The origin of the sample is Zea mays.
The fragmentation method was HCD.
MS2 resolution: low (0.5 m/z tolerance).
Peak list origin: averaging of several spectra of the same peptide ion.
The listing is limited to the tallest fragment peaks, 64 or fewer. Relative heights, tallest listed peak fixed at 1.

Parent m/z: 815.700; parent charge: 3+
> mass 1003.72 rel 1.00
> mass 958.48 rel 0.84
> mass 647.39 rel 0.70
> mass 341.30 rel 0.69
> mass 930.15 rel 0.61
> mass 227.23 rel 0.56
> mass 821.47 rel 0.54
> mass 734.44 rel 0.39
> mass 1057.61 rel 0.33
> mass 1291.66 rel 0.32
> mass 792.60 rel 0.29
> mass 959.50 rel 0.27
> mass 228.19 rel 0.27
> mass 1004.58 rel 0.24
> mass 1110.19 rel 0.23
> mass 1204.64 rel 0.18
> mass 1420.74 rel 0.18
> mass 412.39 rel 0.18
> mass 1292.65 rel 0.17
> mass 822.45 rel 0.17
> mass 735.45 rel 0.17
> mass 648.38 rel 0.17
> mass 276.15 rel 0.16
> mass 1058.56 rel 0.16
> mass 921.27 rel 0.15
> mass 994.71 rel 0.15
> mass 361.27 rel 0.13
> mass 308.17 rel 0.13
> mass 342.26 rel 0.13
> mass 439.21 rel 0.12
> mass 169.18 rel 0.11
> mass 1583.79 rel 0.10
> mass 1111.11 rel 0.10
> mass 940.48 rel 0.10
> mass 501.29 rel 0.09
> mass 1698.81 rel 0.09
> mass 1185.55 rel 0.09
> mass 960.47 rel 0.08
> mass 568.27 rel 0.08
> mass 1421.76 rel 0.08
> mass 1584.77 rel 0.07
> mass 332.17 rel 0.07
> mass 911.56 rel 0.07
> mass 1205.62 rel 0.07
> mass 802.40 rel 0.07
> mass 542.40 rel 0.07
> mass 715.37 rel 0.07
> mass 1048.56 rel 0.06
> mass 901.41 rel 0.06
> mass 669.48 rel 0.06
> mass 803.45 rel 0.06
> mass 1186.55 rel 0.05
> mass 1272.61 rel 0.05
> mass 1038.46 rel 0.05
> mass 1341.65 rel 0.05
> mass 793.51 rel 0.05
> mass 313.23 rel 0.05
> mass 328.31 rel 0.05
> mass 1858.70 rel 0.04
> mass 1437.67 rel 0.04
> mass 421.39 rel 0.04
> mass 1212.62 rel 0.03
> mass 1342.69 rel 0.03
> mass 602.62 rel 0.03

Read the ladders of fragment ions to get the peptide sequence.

The precursor is at m/z 815.700, its charge is 3+, and its neutral mass is 2444.078 Da.

Reading the y ions from the C-terminus, with water plus a proton (19.018) as the start:
y(n) 647.39: +628.37 = residues not identified by this step
y(n) 734.44: +87.05 = S
y(n) 821.47: +87.03 = S
y(n) 958.48: +137.01 = H
y(n) 1057.61: +99.13 = V
y(n) 1204.64: +147.03 = F
y(n) 1291.66: +87.02 = S
y(n) 1420.74: +129.08 = E
y(n) 1583.79: +163.05 = Y
y(n) 1698.81: +115.02 = D
y(n) 1858.70: +159.89 = maybe C + G; order not shown
Last y ion to MH+: 586.39 = residues not identified by this step

b ladder from the N-terminus, baseline proton = 1.007:
b2 227.23: +226.22 = maybe E + P, or L/I + L/I; order not shown
b3 341.30: +114.07 = N

Joining the ladders at b 341.30 and y 1858.70: 246.09 = maybe D + M, or F + V, or M(+15.99) + V; order not shown

Together the steps give (226.22 Da)N(246.09 Da)(159.89 Da)DYESFVHSS(628.37 Da), with each open stretch written as its mass.

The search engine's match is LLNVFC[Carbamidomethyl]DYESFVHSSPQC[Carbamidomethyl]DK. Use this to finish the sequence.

The gap of 226.22 is LL, calculated 226.168.
The gap of 246.09 is VF, calculated 246.137.
The gap of 159.89 is C[Carbamidomethyl], calculated 160.031.
The gap of 628.37 is PQC[Carbamidomethyl]DK, calculated 628.264.
Total: 2444.078 Da calculated, 2444.078 Da from the precursor.

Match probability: 99%
Assigned peaks: 1003.72 y16++; 958.48 y8+; 647.39 y5+; 341.30 b3+; 930.15 y15++; 227.23 b2+; 821.47 y7+; 734.44 y6+; 1057.61 y9+; 1291.66 y11+; 792.60 y13++; 959.50 y8+ iso1; 1110.19 y18++; 1204.64 y10+; 1420.74 y12+; 412.39 a4+; 1292.65 y11+ iso1; 822.45 y7+ iso1; 735.45 y6+ iso1; 648.38 y5+ iso1; 1058.56 y9+ iso1; 994.71 y16-H2O++; 1583.79 y13+; 940.48 y8-H2O+; 1698.81 y14+; 1421.76 y12+ iso1; 1584.77 y13+ iso1; 1205.62 y10+ iso1; 669.48 y16+++; 313.23 a3+; 1858.70 y15+